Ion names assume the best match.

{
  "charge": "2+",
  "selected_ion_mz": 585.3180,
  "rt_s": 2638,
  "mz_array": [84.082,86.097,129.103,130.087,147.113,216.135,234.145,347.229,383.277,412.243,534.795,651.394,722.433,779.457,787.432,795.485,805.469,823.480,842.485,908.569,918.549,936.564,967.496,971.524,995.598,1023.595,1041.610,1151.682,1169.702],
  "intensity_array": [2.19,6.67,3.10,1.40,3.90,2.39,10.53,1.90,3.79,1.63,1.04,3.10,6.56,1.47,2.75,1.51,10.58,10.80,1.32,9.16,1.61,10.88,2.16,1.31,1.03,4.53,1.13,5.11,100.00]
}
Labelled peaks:
86.097	immonium L/I
534.795	y10(2+)
842.485	y8
967.496	b9
971.524	y9
Assignment: TPEGQRAVQAL
Assignment confidence: fairly confident, 90%
Other possibilities: KHVDQQSISK (doubtful, 5%)
Modifications: none | Precursor error: +1.2 ppm | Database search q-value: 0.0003 | Source protein: UDP-glucose 6-dehydrogenase (UGDH, O60701) | Protein positions: 185-195 | Neutral mass: 1168.621 Da
Looks chimeric with: RLLPGNATISK (2+, m/z 585.35): y1 147.113, y2 234.145, y3 347.229, b3 383.277, b6 651.394, b7 722.433, y8 787.432, b8 823.480, b9 936.564, b10 1023.595

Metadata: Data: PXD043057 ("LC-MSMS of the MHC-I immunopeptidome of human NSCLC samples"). The sample was prepared from Homo sapiens. Experimental condition: material: lung tumor tissue; clinical group: non-small cell lung carcinoma; extract: MHC class I immunoprecipitation (W6/32), eluted peptides. The experiment did not involve protease digestion of the sample. Spectra were acquired on orbitrap.